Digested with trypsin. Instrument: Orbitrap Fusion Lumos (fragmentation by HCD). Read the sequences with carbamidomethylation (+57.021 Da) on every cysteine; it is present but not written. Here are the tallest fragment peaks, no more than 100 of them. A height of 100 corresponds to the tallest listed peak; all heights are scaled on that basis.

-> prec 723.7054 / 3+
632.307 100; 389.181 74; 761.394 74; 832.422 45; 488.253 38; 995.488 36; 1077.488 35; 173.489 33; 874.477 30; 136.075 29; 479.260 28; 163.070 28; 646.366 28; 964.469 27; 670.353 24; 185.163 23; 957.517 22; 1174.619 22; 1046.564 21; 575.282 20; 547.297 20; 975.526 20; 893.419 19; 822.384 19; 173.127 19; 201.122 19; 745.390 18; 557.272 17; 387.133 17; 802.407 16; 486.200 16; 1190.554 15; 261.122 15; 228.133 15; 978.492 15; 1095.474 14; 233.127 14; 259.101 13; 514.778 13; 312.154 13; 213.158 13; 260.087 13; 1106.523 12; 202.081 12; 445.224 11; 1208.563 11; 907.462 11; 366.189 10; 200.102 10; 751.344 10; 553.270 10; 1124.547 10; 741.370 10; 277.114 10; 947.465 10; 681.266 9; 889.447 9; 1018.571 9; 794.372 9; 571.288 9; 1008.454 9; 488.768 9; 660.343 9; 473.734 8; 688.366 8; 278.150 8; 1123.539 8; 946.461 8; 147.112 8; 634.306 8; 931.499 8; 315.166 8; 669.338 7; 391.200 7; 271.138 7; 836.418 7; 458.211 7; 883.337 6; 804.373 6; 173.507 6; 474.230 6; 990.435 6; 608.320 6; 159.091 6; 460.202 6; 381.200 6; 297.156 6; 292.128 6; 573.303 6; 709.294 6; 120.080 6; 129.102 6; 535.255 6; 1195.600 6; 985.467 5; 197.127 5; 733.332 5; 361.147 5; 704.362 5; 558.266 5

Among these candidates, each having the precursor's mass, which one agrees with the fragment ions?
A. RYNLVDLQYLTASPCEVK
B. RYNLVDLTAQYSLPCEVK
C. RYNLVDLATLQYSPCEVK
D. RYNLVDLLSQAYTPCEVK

B. The b and y ion matches total 8 for A, 16 for B, 10 for C and 8 for D.

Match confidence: 99%
What each peak is: 147.11 is y1 +K, 535.26 is y4 +CEV, 632.31 is y5 +P, 745.39 is y6 +L, 832.42 is y7 +S, 995.49 is y8 +Y, 1123.54 is y9 +Q, 547.30 is b4, 646.37 is b5 +V, 761.39 is b6 +D, 381.20 is b6^2+, 874.48 is b7 +L, 975.53 is b8 +T, 1046.56 is b9 +A, 1174.62 is b10 +Q, 669.34 is b11^2+ +Y, 129.10 is y1-18, 1106.52 is y9-17, 553.27 is y9-18^2+, 957.52 is b8-18, 479.26 is b8-18^2+, 514.78 is b9-18^2+, 660.34 is b11-18^2+, 1018.57 is a9, 387.13 is internal PCE, 391.20 is internal YNL, 486.20 is internal PCEV, 136.08 is imm. Y, 1124.55 is y9 isotope